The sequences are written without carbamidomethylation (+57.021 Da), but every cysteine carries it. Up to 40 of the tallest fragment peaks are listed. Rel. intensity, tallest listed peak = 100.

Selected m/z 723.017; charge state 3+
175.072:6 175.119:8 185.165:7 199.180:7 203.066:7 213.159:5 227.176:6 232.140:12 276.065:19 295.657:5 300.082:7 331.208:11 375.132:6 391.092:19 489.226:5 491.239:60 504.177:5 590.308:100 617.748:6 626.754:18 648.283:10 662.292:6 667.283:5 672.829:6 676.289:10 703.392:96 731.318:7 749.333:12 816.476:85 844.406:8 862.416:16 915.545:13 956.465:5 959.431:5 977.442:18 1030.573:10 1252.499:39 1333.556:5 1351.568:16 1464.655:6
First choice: DSSKTETLDCDVLLVCVGR
Match confidence: 99%
Elemental formula: C88H151N25O34S2
Calculated mass: 2166.0297 Da
Matched intensity: 97%
Backbone bonds with an ion: 14 of 18
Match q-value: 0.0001
Protein: Dihydrolipoyl dehydrogenase (PSYICH_LOCUS2886, A0A9P0G820)
Position in protein: 294-312
Species: Psylliodes chrysocephalus
Measured neutral mass: 2166.029 Da
Order not fixed by the main ion series: D1-S2, S3-E6
Assigned peaks: 590.308 = y5 | 703.392 = y6 | 816.476 = y7 | 491.239 = y4 | 1252.499 = b11 | 276.065 = internal DC | 391.092 = internal DCD | 626.754 = b11²⁺ | 977.442 = b9 | 1351.568 = b12 | 862.416 = b8 | 915.545 = y8 | 232.140 = y2 | 749.333 = b7 | 331.208 = y3 | 676.289 = b12²⁺ | 648.283 = b6 | 1030.573 = y9 | 175.119 = y1 | 844.406 = b8-H2O | 731.318 = b7-H2O | 203.066 = b2 | 199.180 = internal LL-CO | 185.165 = internal VL-CO | 617.748 = b11-H2O²⁺ | 1464.655 = b13 | 375.132 = internal CDV | 227.176 = internal LL | 175.072 = a2 | 959.431 = b9-H2O | 504.177 = internal LDCD | 213.159 = internal VL | 1333.556 = b12-H2O | 489.226 = b9²⁺ | 667.283 = b12-H2O²⁺ | 295.657 = y5²⁺

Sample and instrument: Organism of origin: Psylliodes chrysocephalus. Conditions of this sample: material: whole body, adult females (pool of 4). Proteins were cut into peptides with trypsin. Instrument = Q Exactive; fragmentation = HCD.